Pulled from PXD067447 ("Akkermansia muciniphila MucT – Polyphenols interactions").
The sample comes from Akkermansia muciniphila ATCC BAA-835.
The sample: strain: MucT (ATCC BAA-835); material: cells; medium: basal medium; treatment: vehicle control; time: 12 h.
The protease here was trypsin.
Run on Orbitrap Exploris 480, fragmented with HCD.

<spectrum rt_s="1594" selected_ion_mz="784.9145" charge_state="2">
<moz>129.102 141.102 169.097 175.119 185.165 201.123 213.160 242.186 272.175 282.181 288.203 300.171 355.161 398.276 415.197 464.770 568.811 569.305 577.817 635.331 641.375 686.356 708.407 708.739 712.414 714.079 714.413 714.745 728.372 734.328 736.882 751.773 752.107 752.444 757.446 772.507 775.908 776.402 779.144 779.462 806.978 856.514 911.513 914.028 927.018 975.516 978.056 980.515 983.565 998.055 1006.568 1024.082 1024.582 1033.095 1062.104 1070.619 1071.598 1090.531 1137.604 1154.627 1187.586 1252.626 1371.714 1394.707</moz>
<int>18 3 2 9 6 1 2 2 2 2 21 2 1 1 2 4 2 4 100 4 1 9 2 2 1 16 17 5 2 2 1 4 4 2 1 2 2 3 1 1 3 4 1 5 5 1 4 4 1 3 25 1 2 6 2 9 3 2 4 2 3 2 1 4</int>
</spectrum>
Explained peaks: 175.119: y1, 464.770: y8 2+, 1154.627: y10, 577.817: y10 2+, 635.331: y11 2+, 728.372: y12 2+, 300.171: b2, 415.197: b3, 1394.707: b12, 641.375: y5-NH3, 712.414: y6-NH3, 911.513: y8-NH3, 1137.604: y10-NH3, 568.811: y10-H2O 2+, 569.305: y10-NH3 2+, 1252.626: y11-NH3, 272.175: a2, 775.908: precursor-H2O 2+, 776.402: precursor-NH3 2+, 185.165: internal VI-CO, 213.160: internal VI, 355.161: internal PEQ
Sequence: IWDPEQAAVIRDR (probable, 90%)
Monoisotopic mass: 1567.8107 Da
Precursor error: +2.4 ppm
Precursor neutral mass: 1567.814 Da
Residues whose order the peaks leave open: P4-E5, Q6-D12